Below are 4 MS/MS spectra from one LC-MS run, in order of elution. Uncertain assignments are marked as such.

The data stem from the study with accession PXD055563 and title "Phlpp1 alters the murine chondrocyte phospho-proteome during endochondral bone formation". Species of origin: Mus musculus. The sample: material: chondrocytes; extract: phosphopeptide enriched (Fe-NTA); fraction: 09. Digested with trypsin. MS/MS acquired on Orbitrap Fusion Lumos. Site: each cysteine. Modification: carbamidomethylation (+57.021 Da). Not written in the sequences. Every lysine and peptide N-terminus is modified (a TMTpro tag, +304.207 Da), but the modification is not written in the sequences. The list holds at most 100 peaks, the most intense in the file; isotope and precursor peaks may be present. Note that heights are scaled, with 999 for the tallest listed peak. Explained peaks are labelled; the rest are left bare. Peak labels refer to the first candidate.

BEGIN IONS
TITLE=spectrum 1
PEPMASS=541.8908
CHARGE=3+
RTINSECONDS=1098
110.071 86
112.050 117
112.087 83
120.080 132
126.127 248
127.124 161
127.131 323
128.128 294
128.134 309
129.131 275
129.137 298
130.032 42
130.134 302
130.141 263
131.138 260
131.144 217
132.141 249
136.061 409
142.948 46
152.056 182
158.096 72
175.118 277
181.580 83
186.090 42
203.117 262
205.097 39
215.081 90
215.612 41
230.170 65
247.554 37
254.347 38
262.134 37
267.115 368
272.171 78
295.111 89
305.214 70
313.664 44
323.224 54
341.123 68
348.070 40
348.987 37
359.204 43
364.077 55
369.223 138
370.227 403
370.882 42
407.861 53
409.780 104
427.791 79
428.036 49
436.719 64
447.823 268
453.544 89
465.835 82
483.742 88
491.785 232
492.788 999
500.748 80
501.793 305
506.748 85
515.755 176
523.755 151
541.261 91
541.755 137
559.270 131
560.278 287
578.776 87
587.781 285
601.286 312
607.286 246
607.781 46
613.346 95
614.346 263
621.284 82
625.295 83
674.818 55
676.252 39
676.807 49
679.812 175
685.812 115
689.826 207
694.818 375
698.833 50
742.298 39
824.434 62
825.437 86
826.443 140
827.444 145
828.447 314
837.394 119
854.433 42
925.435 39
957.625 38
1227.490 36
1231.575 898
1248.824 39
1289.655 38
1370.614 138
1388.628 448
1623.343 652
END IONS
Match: not identified

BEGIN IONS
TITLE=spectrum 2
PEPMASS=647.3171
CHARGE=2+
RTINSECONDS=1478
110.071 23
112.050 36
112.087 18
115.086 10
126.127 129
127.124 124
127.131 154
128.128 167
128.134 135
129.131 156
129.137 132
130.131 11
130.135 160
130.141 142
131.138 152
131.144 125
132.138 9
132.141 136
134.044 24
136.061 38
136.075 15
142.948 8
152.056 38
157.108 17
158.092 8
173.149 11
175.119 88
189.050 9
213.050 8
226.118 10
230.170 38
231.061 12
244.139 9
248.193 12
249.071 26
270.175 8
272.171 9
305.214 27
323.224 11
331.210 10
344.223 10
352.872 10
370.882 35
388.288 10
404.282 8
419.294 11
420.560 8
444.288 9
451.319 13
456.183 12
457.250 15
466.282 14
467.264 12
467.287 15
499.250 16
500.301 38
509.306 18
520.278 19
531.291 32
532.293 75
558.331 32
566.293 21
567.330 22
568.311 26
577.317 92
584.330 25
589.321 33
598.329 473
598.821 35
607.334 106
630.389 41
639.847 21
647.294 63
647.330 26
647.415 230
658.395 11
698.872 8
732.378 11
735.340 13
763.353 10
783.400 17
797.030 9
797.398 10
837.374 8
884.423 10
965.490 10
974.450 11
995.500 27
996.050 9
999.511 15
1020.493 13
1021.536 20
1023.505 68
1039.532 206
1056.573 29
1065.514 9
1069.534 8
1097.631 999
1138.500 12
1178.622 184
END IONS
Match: not identified

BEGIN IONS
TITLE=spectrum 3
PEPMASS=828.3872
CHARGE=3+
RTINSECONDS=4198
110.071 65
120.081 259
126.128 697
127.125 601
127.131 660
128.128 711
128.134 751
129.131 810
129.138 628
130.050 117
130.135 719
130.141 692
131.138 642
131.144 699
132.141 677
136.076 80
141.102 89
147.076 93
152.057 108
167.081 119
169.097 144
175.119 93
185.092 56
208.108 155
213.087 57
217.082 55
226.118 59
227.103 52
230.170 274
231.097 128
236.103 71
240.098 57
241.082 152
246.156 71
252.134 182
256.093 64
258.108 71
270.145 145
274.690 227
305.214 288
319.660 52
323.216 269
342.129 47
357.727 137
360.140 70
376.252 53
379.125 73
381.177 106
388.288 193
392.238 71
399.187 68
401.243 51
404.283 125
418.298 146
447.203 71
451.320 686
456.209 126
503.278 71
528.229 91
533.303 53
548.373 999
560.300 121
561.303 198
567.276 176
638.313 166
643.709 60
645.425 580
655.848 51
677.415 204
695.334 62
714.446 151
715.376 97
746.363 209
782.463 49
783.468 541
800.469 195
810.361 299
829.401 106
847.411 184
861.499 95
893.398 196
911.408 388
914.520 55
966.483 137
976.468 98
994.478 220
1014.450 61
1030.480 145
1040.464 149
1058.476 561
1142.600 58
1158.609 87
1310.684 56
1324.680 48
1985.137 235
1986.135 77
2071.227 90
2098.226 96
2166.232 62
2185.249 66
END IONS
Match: unassigned

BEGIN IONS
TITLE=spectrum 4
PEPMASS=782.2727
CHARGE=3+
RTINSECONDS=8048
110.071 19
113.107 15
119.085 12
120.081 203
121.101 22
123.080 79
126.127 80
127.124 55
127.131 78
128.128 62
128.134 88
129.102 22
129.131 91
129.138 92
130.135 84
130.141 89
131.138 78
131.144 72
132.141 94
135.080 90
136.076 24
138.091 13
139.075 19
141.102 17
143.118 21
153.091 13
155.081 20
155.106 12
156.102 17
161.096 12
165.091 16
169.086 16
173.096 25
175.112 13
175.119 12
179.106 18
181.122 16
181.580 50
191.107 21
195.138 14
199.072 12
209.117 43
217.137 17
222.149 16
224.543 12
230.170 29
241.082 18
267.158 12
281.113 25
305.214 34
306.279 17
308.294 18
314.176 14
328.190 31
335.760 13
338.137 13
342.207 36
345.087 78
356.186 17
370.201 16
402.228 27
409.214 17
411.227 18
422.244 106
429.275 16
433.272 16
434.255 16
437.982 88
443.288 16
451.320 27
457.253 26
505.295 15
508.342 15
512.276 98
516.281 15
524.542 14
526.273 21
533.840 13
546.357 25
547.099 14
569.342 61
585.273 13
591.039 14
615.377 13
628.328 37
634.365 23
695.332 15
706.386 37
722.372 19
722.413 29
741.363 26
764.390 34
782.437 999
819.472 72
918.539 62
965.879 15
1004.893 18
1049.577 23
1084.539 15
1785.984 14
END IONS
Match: no confident match